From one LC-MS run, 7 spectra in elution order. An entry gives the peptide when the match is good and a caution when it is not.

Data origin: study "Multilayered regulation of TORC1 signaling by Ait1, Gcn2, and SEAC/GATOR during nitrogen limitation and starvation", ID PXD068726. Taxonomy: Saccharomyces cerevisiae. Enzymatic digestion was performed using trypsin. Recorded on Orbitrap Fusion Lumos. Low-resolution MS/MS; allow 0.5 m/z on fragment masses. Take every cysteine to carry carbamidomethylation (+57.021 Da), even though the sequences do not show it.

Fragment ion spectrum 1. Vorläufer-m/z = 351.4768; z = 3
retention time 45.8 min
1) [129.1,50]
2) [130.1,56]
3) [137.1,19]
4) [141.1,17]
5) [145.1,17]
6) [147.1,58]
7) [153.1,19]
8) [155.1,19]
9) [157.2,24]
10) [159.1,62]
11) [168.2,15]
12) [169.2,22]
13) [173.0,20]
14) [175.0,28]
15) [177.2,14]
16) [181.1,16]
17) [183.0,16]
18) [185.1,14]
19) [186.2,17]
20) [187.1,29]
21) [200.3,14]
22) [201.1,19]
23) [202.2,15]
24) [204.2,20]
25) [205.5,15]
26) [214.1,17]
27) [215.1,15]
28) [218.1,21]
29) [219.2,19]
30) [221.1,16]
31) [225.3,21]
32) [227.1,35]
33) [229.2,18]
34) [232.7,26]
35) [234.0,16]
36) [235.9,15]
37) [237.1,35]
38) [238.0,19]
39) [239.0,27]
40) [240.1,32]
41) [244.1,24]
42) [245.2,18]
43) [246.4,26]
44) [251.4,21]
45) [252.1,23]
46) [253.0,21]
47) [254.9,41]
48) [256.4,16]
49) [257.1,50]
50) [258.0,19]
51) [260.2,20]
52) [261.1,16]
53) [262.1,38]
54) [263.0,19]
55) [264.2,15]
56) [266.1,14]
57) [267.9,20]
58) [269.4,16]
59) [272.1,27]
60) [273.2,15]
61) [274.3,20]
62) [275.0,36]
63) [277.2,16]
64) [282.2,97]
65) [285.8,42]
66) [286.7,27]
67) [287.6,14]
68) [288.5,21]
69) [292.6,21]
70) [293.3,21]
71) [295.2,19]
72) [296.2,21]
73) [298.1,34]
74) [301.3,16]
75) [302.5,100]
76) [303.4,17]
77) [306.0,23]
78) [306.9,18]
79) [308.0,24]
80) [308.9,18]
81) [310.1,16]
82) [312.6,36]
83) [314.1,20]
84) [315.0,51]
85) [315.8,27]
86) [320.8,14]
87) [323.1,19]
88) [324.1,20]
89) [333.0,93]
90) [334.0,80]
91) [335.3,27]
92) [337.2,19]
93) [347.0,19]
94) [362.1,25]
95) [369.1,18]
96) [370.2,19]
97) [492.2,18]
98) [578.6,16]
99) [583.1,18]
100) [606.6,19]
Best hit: no reliable match

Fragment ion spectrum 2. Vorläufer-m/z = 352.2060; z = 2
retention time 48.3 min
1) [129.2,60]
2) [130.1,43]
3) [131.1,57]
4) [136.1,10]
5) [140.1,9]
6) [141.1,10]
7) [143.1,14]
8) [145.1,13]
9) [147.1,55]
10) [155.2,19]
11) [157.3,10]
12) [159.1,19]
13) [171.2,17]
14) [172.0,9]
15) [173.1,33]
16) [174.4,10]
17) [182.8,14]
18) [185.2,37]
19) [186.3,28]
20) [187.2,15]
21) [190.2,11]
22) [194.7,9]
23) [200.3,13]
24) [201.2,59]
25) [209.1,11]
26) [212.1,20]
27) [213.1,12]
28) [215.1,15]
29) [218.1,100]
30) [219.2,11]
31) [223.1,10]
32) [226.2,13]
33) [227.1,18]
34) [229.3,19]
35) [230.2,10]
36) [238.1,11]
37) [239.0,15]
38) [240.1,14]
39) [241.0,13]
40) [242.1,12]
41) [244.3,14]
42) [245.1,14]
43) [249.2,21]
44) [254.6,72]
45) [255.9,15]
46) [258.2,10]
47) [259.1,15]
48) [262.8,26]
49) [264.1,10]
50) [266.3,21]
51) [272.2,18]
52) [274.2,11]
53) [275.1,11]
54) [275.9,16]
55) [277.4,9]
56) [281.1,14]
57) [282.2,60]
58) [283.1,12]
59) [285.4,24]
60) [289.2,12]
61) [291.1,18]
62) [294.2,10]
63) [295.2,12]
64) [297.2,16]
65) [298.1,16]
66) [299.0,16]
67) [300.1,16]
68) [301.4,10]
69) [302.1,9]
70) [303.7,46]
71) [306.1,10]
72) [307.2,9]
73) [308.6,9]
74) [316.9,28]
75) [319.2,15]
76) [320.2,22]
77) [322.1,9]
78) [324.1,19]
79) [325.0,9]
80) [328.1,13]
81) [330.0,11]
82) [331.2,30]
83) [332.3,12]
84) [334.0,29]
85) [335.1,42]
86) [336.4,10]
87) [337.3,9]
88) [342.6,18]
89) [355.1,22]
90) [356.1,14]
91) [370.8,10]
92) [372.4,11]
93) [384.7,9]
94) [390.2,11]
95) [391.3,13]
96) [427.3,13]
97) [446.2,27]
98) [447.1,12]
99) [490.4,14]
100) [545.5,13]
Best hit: GTVDIAK 90%
Fragment annotation:
147.1,y1
218.1,y2
331.2,y3
446.2,y4
545.5,y5
159.1,b2
258.2,b3
129.2,y1-H2O
131.1,a2

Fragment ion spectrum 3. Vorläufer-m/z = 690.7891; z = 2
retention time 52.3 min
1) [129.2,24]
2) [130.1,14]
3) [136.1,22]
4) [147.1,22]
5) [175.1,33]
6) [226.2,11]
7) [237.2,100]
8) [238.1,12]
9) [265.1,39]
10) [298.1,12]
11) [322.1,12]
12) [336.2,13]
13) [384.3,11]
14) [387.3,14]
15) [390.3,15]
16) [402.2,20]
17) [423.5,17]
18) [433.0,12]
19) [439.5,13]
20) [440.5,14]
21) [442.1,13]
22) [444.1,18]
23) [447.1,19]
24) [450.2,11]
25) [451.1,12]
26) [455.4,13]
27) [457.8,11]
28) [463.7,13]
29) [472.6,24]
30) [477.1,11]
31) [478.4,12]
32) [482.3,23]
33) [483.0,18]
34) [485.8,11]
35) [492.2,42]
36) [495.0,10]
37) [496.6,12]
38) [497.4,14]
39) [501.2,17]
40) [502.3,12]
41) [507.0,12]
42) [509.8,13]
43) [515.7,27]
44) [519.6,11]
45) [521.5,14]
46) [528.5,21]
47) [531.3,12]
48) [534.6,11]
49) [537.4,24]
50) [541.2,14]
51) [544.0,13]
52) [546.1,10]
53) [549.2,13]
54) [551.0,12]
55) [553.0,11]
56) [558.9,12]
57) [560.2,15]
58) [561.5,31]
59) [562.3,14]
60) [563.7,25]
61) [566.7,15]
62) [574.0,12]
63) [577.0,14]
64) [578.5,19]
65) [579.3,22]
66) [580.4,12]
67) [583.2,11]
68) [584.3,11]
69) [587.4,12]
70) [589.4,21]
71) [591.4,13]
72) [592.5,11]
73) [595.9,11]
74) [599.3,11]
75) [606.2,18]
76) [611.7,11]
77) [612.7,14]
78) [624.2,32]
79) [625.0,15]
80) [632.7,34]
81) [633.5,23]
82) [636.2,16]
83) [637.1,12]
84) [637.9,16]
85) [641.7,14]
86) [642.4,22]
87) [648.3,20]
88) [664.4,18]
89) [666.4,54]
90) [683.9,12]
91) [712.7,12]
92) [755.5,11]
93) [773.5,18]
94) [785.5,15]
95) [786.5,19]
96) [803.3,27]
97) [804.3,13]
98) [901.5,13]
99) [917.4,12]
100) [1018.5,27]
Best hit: TYTNHSSS(ph)FTR 45% or TYTNHSSSFT(ph)R 25% or TYTNHSS(ph)SFTR 20% or TYTNHS(ph)SSFTR 5%
Fragment annotation for the leading candidate:
175.1,y1
901.5,y7
265.1,b2
492.2,y4-H3PO4
579.3,y5-H3PO4
666.4,y6-H3PO4
803.3,y7-H3PO4
917.4,y8-H3PO4
1018.5,y9-H3PO4
599.3,b5-H2O
237.2,a2
136.1,imm(Y)
804.3,y7-H3PO4 13C

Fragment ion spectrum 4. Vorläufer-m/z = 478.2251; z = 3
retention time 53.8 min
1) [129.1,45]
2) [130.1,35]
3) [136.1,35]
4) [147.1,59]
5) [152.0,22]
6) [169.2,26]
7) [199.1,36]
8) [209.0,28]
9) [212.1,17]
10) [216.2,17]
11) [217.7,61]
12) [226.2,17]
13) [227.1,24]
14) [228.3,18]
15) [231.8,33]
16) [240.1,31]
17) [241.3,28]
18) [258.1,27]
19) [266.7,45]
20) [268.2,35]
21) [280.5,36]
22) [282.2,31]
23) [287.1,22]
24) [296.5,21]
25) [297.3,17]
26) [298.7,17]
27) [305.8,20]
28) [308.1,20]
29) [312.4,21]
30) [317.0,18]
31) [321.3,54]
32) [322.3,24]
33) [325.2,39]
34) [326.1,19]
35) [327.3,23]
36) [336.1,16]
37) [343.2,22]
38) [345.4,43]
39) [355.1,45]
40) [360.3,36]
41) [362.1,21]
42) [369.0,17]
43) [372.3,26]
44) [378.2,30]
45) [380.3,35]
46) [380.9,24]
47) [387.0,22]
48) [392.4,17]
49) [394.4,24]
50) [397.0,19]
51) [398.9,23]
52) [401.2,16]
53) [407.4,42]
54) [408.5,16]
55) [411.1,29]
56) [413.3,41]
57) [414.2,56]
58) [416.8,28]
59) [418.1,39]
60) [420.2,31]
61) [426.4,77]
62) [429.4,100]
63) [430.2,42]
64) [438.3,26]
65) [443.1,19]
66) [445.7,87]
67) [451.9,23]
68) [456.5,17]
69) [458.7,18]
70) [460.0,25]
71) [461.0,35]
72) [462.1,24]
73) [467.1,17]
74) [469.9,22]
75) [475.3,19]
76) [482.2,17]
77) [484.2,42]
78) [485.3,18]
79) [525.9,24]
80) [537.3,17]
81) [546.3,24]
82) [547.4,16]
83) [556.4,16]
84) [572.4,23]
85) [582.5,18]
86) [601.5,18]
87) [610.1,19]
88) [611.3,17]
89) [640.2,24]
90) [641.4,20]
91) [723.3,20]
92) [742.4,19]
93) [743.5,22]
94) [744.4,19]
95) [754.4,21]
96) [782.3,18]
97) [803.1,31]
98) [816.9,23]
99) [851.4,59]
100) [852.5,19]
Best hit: unassigned

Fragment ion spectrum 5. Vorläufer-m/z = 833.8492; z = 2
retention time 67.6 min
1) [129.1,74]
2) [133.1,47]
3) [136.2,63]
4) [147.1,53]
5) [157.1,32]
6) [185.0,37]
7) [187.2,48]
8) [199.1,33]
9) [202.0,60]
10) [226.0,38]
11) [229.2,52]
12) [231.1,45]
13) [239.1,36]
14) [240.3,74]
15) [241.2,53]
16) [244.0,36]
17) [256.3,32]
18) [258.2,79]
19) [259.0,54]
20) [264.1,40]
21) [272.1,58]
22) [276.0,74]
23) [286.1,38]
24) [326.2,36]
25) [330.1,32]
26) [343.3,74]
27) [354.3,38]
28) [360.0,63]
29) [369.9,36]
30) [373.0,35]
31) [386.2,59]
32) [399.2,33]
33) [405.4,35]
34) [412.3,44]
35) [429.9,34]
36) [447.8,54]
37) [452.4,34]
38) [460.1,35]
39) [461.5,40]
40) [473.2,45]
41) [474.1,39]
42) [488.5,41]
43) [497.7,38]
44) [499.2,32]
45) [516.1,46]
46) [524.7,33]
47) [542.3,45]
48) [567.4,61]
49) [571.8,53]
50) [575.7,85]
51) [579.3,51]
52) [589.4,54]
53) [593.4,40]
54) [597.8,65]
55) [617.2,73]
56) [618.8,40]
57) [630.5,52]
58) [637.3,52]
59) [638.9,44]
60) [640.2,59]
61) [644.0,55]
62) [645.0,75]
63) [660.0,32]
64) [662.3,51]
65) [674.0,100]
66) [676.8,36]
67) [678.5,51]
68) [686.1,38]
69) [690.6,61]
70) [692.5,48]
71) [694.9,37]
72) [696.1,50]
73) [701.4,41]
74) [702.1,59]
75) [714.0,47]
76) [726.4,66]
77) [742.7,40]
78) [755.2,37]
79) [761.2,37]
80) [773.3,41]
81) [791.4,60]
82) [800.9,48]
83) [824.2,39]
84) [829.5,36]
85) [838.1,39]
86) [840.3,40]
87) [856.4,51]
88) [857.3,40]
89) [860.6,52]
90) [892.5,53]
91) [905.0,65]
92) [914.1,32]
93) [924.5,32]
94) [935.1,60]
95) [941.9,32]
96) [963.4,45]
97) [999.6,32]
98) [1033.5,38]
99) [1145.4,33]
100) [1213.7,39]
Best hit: DCTEQEIEEEQEK 50% or something unlisted 50%
Fragment annotation:
147.1,y1
662.3,y5
791.4,y6
1033.5,y8
276.0,y2 or b2

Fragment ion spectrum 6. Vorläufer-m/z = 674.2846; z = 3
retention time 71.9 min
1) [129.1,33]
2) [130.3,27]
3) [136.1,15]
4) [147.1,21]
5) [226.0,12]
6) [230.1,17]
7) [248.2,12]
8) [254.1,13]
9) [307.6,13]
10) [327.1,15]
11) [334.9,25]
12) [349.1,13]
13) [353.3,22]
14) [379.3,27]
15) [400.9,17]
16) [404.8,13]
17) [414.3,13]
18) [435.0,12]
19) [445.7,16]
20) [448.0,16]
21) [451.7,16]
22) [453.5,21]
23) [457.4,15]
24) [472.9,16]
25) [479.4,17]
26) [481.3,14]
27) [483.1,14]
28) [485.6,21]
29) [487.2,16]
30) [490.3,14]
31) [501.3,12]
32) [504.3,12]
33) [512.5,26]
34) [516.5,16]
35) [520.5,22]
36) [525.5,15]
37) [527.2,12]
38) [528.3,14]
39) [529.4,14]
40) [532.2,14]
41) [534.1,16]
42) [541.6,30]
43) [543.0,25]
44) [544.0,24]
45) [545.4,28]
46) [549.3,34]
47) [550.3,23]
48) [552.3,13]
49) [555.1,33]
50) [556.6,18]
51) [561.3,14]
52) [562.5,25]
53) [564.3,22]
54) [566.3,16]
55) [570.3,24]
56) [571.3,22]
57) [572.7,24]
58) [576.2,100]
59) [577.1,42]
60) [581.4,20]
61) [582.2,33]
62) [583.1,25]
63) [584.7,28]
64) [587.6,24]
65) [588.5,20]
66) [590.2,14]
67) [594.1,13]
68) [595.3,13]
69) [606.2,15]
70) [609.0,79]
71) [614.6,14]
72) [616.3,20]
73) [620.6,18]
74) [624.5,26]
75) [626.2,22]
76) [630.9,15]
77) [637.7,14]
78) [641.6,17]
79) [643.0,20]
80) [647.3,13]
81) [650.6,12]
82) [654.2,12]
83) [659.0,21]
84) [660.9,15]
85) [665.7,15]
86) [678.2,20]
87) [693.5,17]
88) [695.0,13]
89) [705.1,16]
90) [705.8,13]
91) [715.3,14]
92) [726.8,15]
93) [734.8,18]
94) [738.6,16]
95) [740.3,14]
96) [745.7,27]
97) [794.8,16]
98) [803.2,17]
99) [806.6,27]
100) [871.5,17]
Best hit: no confident match

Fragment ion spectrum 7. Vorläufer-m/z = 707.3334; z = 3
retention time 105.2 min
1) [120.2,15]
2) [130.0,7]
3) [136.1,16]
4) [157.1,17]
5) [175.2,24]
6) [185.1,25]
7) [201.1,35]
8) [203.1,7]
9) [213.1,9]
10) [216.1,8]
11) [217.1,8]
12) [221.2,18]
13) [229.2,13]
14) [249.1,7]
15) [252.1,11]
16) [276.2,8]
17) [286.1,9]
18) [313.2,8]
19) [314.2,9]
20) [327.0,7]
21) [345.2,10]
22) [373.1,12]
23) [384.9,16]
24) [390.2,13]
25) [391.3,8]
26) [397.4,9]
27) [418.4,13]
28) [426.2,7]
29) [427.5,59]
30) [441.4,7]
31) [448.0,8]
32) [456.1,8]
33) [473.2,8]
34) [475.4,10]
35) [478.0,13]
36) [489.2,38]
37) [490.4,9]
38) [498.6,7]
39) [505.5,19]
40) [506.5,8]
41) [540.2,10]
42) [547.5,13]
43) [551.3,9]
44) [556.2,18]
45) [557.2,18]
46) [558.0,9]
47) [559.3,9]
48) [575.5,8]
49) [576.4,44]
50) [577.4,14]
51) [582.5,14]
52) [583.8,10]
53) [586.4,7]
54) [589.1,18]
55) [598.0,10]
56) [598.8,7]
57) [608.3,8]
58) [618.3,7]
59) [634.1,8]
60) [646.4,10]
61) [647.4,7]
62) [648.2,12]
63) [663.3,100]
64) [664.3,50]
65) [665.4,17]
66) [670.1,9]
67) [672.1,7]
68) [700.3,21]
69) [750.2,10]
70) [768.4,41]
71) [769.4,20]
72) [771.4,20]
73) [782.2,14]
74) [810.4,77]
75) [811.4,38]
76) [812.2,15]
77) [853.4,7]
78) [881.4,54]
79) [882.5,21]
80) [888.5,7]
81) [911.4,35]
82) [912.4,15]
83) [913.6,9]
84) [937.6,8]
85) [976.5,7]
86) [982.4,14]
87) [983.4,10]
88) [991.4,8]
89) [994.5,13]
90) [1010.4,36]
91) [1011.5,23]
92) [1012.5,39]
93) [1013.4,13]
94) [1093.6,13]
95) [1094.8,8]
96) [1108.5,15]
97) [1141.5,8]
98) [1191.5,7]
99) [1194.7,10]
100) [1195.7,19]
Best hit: unidentified